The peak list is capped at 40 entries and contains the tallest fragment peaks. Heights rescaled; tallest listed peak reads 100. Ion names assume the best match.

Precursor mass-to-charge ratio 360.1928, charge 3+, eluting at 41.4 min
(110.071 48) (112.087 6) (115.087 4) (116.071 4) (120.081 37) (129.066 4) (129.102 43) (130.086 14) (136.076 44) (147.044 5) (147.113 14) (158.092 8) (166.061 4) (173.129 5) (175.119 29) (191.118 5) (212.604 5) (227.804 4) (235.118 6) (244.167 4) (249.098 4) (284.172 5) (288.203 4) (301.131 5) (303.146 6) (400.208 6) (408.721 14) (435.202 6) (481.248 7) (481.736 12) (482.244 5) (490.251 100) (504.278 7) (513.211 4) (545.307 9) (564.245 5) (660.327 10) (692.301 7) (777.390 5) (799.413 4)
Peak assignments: {"175.119": "y1 +R", "288.203": "y2 +L", "545.307": "y4 +EQ", "660.327": "y5 +D", "408.721": "y6^2 +R", "490.251": "y7^2 +Y", "158.092": "y1-NH3", "799.413": "y6-NH3", "400.208": "y6-NH3^2", "481.248": "y7-H2O^2", "481.736": "y7-NH3^2", "435.202": "internal YRD", "564.245": "internal YRDE", "112.087": "imm(R-NH3)", "136.076": "imm(Y)"}
Hits:
1. VYRDEQLR | secure, 99%
Formula: C46H75N15O15 | Theoretical neutral mass: 1077.5567 Da | Matched intensity: 51% | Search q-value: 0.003

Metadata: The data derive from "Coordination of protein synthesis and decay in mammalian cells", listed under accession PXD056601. Sampled organism(s): Mus musculus. For digestion, trypsin was used. Recorded with HCD fragmentation (instrument: Orbitrap Exploris 480).